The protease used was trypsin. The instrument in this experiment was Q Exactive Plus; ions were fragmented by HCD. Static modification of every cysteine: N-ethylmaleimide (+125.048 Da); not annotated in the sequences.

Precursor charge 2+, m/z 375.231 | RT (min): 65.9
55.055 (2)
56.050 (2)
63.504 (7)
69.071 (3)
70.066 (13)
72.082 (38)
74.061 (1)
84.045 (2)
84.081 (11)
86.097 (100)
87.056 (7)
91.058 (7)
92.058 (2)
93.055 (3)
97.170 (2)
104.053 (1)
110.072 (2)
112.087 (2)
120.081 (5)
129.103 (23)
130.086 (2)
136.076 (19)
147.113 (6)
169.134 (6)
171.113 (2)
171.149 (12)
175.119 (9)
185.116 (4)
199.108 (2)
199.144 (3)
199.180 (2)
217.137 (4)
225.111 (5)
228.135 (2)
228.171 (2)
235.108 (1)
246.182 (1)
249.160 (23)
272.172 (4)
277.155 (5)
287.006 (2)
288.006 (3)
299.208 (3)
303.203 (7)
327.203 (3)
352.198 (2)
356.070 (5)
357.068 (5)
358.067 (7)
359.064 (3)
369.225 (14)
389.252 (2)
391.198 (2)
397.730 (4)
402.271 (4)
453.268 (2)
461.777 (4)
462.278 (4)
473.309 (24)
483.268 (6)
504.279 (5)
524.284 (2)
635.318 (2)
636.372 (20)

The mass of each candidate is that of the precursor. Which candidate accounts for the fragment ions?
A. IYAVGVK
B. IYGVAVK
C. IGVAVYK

A
Count of matched b and y ions: 8 for A, 6 for B and 3 for C.

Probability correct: 99%
Ions assigned: imm V (72.082), imm K-NH3 (84.081), imm L/I (86.097), y1-H2O (129.103), y1-NH3 (130.086), imm Y (136.076), y1 (147.113), int. AV (171.113), int. AVG (228.135), y2-H2O (228.171), int. YA (235.108), y2 (246.182), a2 (249.160), b2 (277.155), y3 (303.203), int. AVGV (327.203), int. YAVG (391.198), y4 (402.271), y5 (473.309), b5 (504.279), y6 (636.372)